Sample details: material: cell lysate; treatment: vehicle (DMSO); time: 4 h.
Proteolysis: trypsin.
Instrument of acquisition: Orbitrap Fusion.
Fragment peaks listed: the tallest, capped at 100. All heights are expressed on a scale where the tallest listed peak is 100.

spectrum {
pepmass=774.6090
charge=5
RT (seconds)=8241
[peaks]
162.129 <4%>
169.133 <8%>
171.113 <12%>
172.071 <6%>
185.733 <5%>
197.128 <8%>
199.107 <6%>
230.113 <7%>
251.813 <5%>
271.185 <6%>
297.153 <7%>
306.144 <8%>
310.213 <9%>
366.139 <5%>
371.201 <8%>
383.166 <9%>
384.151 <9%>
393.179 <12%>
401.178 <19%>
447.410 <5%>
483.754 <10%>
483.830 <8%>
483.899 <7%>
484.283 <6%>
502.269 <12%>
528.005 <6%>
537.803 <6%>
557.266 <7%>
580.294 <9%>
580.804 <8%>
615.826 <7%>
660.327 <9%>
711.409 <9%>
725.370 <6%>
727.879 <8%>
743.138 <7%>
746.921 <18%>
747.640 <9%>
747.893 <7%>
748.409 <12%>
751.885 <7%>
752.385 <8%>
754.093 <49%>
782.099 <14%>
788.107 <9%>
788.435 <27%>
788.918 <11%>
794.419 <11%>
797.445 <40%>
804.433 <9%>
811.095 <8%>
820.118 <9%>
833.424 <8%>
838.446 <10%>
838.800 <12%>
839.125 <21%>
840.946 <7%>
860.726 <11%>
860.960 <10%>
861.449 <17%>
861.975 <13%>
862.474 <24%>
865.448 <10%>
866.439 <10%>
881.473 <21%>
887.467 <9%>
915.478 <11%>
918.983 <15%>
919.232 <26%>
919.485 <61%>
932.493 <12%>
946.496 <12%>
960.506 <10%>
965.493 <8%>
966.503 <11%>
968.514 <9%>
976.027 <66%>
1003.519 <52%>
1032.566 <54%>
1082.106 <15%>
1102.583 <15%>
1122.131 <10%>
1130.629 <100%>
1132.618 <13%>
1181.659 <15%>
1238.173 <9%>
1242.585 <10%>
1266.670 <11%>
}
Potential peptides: {"AAYSSGKPALGVGAGNTPVIIDETAEIK[Carbamyl]M[Oxidation]AVNSIIHSK": "25%"}
Fragment assignments: 306.144 = b(3); 310.213 = int. PVI; 371.201 = y(3); 393.179 = b(4); 484.283 = y(4); 502.269 = b(11)^2+; 615.826 = b(14)^2+; 751.885 = b(17)^2+; 752.385 = b(17)^2+ isotope; 833.424 = b(9); 840.946 = b(19)-18^2+; 861.449 = y(23)^3+; 915.478 = y(16)^2+; 946.496 = b(10); 1003.519 = b(11); 1102.583 = b(12); 1130.629 = y(33)^3+; 1266.670 = y(37)^3+